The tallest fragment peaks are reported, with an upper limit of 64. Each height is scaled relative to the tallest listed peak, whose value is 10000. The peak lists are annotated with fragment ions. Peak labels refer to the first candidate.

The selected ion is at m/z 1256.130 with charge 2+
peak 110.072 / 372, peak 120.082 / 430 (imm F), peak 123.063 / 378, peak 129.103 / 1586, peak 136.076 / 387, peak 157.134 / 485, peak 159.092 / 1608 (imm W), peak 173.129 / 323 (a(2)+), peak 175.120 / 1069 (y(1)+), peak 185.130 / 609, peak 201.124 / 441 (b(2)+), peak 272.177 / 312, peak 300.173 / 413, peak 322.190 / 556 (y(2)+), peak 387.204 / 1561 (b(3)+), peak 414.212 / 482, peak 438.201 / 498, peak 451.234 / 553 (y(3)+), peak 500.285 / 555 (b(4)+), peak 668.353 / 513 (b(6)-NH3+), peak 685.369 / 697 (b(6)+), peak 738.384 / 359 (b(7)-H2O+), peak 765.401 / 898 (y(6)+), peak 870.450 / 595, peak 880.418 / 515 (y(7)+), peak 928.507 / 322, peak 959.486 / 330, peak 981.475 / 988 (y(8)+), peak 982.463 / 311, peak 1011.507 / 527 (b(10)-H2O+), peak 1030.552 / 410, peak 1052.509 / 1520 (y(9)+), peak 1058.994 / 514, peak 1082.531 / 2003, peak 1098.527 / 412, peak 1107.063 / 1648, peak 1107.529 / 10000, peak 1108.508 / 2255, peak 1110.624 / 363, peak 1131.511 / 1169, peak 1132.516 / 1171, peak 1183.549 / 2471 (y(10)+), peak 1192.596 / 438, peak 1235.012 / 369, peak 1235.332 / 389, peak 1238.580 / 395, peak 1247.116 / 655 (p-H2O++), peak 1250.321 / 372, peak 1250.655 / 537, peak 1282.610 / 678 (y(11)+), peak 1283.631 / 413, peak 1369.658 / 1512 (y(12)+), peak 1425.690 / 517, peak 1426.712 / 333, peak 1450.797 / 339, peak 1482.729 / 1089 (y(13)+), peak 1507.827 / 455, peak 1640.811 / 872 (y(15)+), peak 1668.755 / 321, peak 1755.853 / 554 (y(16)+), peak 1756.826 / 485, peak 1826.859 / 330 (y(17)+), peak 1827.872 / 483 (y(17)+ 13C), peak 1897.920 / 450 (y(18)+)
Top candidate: SIWLNAADGTLSVMATDSNIEFR
Est. probability: 0.90
PTMs: none
Elemental formula: C109H171N29O37S
Theoretical neutral mass: 2510.2111 Da
Matched intensity: 41%
Cleavages seen: 18 of 22
Order taken from the database: S1-I2, G9-T10, S18-I20

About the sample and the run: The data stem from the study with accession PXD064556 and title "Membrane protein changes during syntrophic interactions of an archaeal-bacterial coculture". The study covers Nitratidesulfovibrio vulgaris str. Hildenborough and Methanococcus maripaludis S2. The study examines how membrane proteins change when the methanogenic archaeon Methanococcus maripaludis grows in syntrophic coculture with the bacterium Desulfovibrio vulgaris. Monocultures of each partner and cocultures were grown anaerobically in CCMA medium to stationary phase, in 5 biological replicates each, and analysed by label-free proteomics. Conditions of this sample: material: whole cells; medium: CCMA medium, anaerobic, 37 °C; time: stationary phase. Digestion: trypsin. Instrument and fragmentation method: Orbitrap Exploris 480, HCD.